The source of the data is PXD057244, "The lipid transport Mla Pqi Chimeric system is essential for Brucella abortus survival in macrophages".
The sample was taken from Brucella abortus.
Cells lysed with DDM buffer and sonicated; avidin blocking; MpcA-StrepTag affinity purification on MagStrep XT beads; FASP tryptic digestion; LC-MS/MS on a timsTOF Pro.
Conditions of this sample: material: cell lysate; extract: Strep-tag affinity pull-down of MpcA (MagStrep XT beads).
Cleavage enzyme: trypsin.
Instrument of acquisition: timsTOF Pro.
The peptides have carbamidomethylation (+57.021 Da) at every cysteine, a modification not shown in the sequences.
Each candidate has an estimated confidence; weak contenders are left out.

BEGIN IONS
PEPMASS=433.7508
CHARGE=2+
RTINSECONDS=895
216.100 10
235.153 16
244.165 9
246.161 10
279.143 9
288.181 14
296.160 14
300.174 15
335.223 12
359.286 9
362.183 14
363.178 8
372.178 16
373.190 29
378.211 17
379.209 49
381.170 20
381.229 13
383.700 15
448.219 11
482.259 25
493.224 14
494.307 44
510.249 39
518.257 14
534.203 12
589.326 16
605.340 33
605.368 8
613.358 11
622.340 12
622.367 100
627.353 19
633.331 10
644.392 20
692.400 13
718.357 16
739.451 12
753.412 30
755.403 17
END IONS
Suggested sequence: LMQLHPK
Est. probability: 0.99
Formula: C39H67N11O9S
Matched intensity: 45%
Cleavages seen: 5 of 6
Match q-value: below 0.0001
From protein: tetrahydrofolate synthase (folC, Q57AF4)
Species: Brucella abortus
Neutral mass: 865.487 Da
Order not fixed by the main ion series: P6-K7
Matched peaks: 244.165 is y2, 373.190 is b3, 379.209 is internal QLH, 381.229 is y3, 494.307 is y4, 510.249 is internal MQLH, 605.340 is y5-NH3, 622.367 is y5, 753.412 is y6